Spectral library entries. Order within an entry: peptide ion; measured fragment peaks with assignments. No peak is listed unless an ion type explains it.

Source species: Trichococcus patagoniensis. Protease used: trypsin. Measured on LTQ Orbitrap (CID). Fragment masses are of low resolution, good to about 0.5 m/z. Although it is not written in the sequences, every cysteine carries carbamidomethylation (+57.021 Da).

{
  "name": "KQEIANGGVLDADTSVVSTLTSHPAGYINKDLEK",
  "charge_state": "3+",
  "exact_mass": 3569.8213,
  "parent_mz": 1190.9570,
  "msms": [[897.2,1187,"b9"],[937.5,1068,"y17^2+"],[987.1,1446,"y18^2+"],[1010.3,1269,"b10"],[1061.5,1315,"y9-H2O or b31^3+"],[1079.5,1817,"y9"],[1080.4,992,"y9 isotope"],[1125.4,3100,"b11"],[1130.8,6962,"y21^2+"],[1150.5,1048,"y10"],[1153.4,1332,"b23-H2O^2+"],[1162.5,2966,"b23^2+"],[1223.5,4511,"y23^2+"],[1229.4,1283,"y11-H2O"],[1246.7,1614,"b25^2+"],[1247.6,9999,"y11"],[1248.5,3008,"y11 isotope"],[1281.0,3156,"y24^2+"],[1311.3,1857,"b13"],[1312.5,1031,"b13 isotope"],[1337.5,4694,"y25^2+"],[1356.5,1442,"b27^2+"],[1384.6,2137,"y12"],[1387.2,1459,"y26^2+"],[1413.1,2292,"b28^2+"],[1415.8,3010,"y27^2+"],[1444.0,5405,"y28^2+"],[1470.2,1212,"b29^2+"],[1471.5,2154,"y13"],[1501.3,6987,"y29^2+"],[1534.3,2018,"b30^2+"],[1536.6,6430,"y30^2+"],[1572.5,2776,"y14"],[1592.2,2949,"b31^2+"],[1593.3,3318,"y31^2+"],[1598.5,1052,"b16"],[1648.3,2334,"b32^2+"],[1657.6,2905,"y32^2+"],[1697.7,998,"b17"],[1722.0,1307,"y33^2+"]]
}
Probability correct: 99%

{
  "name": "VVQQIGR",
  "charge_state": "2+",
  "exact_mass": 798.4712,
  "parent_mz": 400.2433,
  "msms": [[171.0,789,"a2"],[199.0,2453,"b2"],[232.1,2763,"y2"],[301.1,5659,"y5^2+"],[345.3,884,"y3"],[473.3,2522,"y4"],[568.1,1026,"b5"],[601.3,9999,"y5"],[602.4,416,"y5 isotope"],[625.3,269,"b6"]]
}
Probability correct: 99%

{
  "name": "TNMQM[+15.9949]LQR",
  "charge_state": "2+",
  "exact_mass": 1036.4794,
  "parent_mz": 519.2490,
  "msms": [[175.2,974,"y1"],[216.1,1434,"b2"],[303.3,1033,"y2"],[412.1,8041,"y6^2+"],[510.6,9999,"p-H2O^2+"],[563.2,2546,"y4"],[673.3,472,"y5-H2O"],[691.4,4035,"y5"],[822.3,4545,"y6"]]
}
Probability correct: 99%